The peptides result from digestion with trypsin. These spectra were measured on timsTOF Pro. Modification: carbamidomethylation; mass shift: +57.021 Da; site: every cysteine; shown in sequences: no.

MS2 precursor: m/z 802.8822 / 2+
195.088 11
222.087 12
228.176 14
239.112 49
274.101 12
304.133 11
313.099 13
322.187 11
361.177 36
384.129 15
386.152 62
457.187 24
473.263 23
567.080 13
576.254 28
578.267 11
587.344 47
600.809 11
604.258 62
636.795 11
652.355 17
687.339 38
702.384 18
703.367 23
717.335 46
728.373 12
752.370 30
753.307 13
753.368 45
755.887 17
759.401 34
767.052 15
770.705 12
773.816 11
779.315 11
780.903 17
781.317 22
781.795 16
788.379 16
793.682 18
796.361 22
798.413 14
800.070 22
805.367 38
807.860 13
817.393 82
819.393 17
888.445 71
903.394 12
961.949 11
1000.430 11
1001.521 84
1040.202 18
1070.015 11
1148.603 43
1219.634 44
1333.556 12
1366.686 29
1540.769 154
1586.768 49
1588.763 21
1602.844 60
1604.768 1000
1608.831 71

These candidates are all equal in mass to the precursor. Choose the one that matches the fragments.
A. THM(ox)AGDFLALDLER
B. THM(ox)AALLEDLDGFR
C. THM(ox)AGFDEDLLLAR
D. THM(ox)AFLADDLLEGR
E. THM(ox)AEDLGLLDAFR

THM(ox)AFLADDLLEGR, choice D.

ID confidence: 90%
Ions assigned: [(239.112, "b2"), (361.177, "y3"), (386.152, "b3"), (457.187, "b4"), (587.344, "y5"), (604.258, "b5"), (702.384, "y6"), (717.335, "b6"), (752.370, "y13(2+)"), (788.379, "b7"), (817.393, "y7"), (888.445, "y8"), (903.394, "b8"), (1000.430, "b9-H2O"), (1001.521, "y9"), (1148.603, "y10"), (1219.634, "y11"), (1366.686, "y12"), (1604.768, "precursor")]